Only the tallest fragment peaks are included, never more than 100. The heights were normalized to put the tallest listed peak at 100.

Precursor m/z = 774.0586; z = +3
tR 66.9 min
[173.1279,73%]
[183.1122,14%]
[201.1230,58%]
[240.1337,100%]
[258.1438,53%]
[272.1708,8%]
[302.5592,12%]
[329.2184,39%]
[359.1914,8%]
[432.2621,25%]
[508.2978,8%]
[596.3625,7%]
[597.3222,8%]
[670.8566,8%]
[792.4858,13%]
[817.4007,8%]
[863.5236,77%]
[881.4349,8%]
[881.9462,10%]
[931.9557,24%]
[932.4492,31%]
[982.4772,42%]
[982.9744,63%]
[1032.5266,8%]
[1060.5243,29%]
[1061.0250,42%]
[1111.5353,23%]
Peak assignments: 173.1279: a2, 183.1122: b2-H2O, 201.1230: b2, 240.1337: b3-H2O, 258.1438: b3, 272.1708: y2, 359.1914: internal TGVT, 432.2621: y8^2+, 508.2978: y4-NH3, 596.3625: y5, 597.3222: y12^2+, 670.8566: y13^2+, 792.4858: y7, 817.4007: b8, 863.5236: y8, 881.4349: y16^2+, 931.9557: y17^2+, 932.4492: y17^2+ isotope, 982.4772: y18^2+, 982.9744: y18^2+ isotope, 1060.5243: y20^2+, 1061.0250: y20^2+ isotope
Possible identities: {"VTGVTTEEYFGSADAPVAPRPR": "very strong"}
Monoisotopic mass: 2319.1495 Da
Error: +1.9 ppm
Residues the ladder does not order: V1-T2, G11-D14, P16-V17, A18-R20, P21-R22

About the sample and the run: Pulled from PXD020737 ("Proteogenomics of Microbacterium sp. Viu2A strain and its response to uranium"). Species of origin: Microbacterium sp. The sample: strain: Viu2A. The proteins had been digested by trypsin. Measurements were performed with Q Exactive HF as the instrument.